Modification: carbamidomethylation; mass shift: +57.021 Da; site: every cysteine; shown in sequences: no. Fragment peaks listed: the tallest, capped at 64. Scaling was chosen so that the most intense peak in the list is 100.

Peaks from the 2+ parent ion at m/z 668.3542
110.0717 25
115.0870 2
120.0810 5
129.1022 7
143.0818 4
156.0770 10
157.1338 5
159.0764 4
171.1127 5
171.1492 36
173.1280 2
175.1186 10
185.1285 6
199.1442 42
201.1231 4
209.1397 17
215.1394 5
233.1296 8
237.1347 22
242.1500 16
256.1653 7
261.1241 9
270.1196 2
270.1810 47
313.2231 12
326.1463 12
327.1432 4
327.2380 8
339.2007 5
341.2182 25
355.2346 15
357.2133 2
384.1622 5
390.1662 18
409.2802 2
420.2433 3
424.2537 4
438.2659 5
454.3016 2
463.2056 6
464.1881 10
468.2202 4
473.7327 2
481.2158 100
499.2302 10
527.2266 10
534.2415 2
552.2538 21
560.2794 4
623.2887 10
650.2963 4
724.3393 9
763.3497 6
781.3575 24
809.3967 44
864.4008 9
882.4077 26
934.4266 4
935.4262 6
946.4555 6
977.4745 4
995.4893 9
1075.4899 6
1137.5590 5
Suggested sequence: VVAALTGTAAPGGNH - very strong
Precursor mass error: -0.3 ppm | Intensity explained: 69% | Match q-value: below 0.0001 | Organism: Myxococcus xanthus | Measured neutral mass: 1334.694 Da | Residues whose order the peaks leave open: none
Fragment annotation: 110.0717 (Imm-H), 115.0870 (int. AA-28), 143.0818 (int. AA), 156.0770 (y1), 157.1338 (int. AL-28), 159.0764 (int. TG), 171.1127 (int. VA), 171.1492 (a2), 185.1285 (int. AL), 199.1442 (b2), 215.1394 (int. LT), 242.1500 (int. VAA), 256.1653 (int. AAL), 270.1196 (y2), 270.1810 (b3), 313.2231 (a4), 326.1463 (int. PGGN), 327.1432 (y3), 341.2182 (b4), 355.2346 (int. VAAL), 357.2133 (int. AALT), 384.1622 (y4), 454.3016 (b5), 464.1881 (y5-17), 481.2158 (y5), 552.2538 (y6), 560.2794 (y13-18^2), 623.2887 (y7), 724.3393 (y8), 763.3497 (y9-18), 781.3575 (y9), 864.4008 (y10-18), 882.4077 (y10), 977.4745 (y11-18), 995.4893 (y11), 1137.5590 (y13)

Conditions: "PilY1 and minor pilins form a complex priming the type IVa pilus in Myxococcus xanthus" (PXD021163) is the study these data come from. The material is from Myxococcus xanthus DK 1622. Sample conditions: strain: DK1622 derivative. Proteolytic enzyme: trypsin. The peptides were measured on Q Exactive.